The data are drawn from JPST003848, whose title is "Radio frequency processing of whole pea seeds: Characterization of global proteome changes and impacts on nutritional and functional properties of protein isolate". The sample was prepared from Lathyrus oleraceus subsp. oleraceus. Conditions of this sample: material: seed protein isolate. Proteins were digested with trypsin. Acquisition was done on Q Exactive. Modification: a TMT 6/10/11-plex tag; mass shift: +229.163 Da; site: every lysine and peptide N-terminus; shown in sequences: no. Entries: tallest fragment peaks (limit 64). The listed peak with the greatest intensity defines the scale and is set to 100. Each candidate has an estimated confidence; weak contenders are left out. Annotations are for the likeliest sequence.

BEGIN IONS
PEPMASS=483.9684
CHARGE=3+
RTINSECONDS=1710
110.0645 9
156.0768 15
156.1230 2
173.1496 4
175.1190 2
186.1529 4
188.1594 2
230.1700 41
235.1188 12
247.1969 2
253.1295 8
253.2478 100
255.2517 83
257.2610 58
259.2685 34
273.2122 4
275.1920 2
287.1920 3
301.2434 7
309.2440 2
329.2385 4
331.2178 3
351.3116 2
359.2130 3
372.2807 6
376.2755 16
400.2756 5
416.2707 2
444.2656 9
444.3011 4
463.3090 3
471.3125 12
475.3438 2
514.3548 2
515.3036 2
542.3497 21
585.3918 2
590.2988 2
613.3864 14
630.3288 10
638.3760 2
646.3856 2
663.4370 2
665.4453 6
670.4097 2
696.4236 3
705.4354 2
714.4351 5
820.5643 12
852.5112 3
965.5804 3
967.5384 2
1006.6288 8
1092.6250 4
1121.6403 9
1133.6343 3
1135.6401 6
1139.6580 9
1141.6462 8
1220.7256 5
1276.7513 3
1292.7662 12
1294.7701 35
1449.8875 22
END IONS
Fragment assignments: {"y1": 376.28, "y3": 820.56, "y5": 1006.63, "b1": 329.24, "b2": 444.27, "b3": 515.30, "b4": 630.33, "a1": 301.24, "a2": 416.27, "precursor": 1449.89, "cleaved tag": 230.17}
Assignment: VDADSKK
Estimated probability: 0.90
Molecular formula: C55[13C]12H115N12[15N]3O19; Precursor mass error: +1.8 ppm; Intensity explained: 20%; Bond coverage: 5 of 6; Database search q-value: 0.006; Neutral mass: 1448.883 Da; Order not shown by the fragments: S5-K6